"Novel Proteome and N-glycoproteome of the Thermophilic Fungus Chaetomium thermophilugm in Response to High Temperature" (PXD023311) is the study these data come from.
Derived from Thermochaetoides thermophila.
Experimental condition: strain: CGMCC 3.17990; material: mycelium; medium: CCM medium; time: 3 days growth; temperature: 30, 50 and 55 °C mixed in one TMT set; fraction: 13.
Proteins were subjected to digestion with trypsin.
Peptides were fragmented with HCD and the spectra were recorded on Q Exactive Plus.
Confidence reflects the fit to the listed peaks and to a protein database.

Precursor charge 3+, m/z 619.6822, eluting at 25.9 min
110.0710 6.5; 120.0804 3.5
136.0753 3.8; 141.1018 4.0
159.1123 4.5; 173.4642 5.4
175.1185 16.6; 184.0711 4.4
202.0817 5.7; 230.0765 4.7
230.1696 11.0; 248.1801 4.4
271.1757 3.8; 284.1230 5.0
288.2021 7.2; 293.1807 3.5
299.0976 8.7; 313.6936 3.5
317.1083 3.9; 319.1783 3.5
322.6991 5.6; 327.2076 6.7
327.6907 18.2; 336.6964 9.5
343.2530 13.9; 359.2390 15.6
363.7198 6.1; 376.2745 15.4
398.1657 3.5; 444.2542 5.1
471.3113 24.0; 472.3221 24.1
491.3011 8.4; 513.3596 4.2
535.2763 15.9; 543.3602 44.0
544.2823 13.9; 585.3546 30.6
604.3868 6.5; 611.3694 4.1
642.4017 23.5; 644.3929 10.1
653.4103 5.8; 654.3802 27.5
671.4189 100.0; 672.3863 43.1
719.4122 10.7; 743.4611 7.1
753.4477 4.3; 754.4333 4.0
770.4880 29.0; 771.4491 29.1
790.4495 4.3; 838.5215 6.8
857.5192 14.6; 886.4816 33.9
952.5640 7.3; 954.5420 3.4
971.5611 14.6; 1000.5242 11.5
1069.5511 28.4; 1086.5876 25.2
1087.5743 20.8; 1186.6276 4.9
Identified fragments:
175.1185,y1
288.2021,y2
359.2390,y3
472.3221,y4
543.3602,y5
671.4189,y6
770.4880,y7
857.5192,y8
971.5611,y9
1086.5876,y10
343.2530,b1
471.3113,b2
585.3546,b3
672.3863,b4
771.4491,b5
886.4816,b6
1000.5242,b7
1186.6276,b9
271.1757,y2-NH3
954.5420,y9-NH3
654.3802,b4-H2O
753.4477,b5-H2O
754.4333,b5-NH3
1069.5511,b8-H2O
644.3929,a4
743.4611,a5
184.0711,int. NS-H2O
202.0817,int. NS
230.0765,int. DN
299.0976,int. DNS-H2O
317.1083,int. DNS
230.1696,tag ion
Suggested sequence: [+229.1629]-LQNSVDNSVQALALR
Est. probability: 0.99
Not ruled out: n/a
PTMs: a TMT 6/10/11-plex tag on the N-terminus; Monoisotopic mass: 1856.0319 Da; Precursor mass error: -3.8 ppm; Share of listed intensity explained: 71%; Bonds covered: 14 of 14; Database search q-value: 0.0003; Protein match: Putative TATA binding protein interacting protein (CTHT_0027780, G0S784); Location: 105-119; Taxon: Chaetomium thermophilum; Observed mass: 1856.025 Da; Residues the ladder does not order: none